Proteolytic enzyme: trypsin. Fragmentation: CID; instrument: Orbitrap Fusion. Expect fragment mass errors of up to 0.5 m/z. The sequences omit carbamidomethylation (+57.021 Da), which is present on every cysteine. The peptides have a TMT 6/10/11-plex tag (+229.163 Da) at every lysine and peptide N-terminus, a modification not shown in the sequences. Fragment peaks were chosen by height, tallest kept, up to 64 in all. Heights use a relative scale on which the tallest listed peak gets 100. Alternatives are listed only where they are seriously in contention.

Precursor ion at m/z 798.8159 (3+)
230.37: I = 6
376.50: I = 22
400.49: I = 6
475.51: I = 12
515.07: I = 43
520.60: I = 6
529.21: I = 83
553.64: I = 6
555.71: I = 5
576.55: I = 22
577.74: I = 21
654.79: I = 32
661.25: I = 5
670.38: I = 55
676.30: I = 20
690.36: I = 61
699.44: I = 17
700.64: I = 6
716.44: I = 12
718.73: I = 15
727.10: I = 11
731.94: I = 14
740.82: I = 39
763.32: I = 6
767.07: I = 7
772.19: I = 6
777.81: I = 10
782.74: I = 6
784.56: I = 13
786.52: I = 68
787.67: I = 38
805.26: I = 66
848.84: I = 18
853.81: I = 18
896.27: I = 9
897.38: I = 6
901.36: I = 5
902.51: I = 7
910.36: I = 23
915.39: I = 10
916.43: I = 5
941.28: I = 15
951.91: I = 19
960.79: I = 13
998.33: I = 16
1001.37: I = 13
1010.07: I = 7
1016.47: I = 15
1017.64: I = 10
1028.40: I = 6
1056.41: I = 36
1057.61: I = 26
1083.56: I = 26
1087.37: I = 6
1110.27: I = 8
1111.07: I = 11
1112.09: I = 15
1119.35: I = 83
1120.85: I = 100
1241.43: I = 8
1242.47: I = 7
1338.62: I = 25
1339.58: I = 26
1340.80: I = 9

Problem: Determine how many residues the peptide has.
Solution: It contains 17 residues.

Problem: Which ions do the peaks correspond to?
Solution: 376.50 is y1 | 475.51 is y2 | 576.55 is y3 | 786.52 is y5 | 915.39 is y6 | 1016.47 is y7 | 1338.62 is y11 | 670.38 is y11++ | 848.84 is y12++ | 941.28 is y14++ | 998.33 is y15++ | 400.49 is b2 | 699.44 is b5 | 529.21 is b6++ | 654.79 is b9++ | 690.36 is b10++ | 740.82 is b11++ | 805.26 is b12++ | 853.81 is b13++ | 910.36 is b14++ | 960.79 is b15++ | 1010.07 is b16++ | 1001.37 is b16-H2O++ | 951.91 is b15-H2O++ or b15-NH3++ | 700.64 is b5 iso1 | 787.67 is y5 iso1 | 916.43 is y6 iso1 | 1017.64 is y7 iso1

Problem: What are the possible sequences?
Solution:
1. GLNGQKPPGATEPITVK (confident)

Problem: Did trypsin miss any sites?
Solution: Zero.

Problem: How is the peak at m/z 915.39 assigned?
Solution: At m/z 915.39 the ion is y6, which denotes the last 6 residues (EPITVK), charge 1+.

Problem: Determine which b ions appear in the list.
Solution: b2, b5, b6, b9, b10, b11, b12, b13, b14, b15 and b16.

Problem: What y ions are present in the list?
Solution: y1, y2, y3, y5, y6, y7, y11, y12, y14 and y15.